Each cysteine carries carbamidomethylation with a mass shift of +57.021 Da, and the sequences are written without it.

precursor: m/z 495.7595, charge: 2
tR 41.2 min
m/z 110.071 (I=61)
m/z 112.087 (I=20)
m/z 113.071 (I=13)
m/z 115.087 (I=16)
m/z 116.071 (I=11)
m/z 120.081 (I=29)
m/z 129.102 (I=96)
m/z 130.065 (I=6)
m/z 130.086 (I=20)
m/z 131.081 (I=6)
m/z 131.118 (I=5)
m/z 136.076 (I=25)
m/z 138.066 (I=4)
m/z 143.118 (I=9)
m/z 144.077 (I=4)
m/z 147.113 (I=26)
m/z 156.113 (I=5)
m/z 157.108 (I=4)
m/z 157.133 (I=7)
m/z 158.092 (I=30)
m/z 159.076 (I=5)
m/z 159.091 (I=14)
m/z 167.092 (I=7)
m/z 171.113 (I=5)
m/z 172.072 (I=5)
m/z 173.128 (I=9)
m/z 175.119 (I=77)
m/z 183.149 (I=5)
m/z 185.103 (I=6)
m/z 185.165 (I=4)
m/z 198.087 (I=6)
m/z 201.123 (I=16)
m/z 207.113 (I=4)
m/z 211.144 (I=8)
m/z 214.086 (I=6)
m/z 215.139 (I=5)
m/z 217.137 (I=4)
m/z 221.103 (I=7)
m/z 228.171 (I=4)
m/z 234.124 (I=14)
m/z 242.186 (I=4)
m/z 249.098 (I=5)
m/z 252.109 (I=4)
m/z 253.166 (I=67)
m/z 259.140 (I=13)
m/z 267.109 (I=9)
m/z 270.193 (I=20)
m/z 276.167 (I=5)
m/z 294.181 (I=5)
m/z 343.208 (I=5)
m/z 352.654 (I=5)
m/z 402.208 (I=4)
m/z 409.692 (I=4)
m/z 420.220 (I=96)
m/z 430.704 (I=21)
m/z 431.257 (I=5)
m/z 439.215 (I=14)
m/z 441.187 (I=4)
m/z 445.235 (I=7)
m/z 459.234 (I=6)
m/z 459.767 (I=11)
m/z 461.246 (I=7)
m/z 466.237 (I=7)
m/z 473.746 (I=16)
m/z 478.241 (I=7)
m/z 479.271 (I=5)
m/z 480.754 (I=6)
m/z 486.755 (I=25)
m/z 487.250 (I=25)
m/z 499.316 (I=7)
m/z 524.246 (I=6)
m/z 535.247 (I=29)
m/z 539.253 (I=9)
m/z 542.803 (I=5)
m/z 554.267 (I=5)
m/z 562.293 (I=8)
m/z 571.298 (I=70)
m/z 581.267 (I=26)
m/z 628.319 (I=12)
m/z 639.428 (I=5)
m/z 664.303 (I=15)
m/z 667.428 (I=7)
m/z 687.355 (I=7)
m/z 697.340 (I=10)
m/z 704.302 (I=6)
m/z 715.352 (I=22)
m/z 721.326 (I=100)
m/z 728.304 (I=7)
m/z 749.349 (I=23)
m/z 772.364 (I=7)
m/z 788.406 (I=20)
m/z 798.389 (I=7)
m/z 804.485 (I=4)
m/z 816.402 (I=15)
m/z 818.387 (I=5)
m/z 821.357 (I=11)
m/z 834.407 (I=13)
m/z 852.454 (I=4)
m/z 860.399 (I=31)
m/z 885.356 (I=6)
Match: LRWDGSTR (confident)
Mods: none
Calculated mass: 989.5043 Da
Precursor error: +0.2 ppm
Matched intensity: 51%
Bonds covered: 7 of 7
Observed mass: 989.504 Da
Fragment ions: [(112.087, "imm. R-NH3"), (157.108, "y1-H2O"), (158.092, "y1-NH3"), (159.091, "imm. W"), (175.119, "y1"), (253.166, "b2-NH3"), (259.140, "y2-NH3"), (270.193, "b2"), (276.167, "y2"), (352.654, "y6-NH3^2"), (402.208, "y4-H2O"), (420.220, "y4"), (430.704, "y7-NH3^2"), (439.215, "y7^2"), (486.755, "precursor-H2O^2"), (487.250, "precursor-NH3^2"), (535.247, "y5"), (554.267, "b4-NH3"), (571.298, "b4"), (628.319, "b5"), (687.355, "a6"), (697.340, "b6-H2O"), (704.302, "y6-NH3"), (715.352, "b6"), (721.326, "y6"), (788.406, "a7"), (798.389, "b7-H2O"), (816.402, "b7"), (860.399, "y7-NH3")]

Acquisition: Source species: Dehalobacter restrictus. Proteins were cut into peptides with trypsin. Fragmentation was carried out by HCD, with Orbitrap Exploris 480 as the instrument.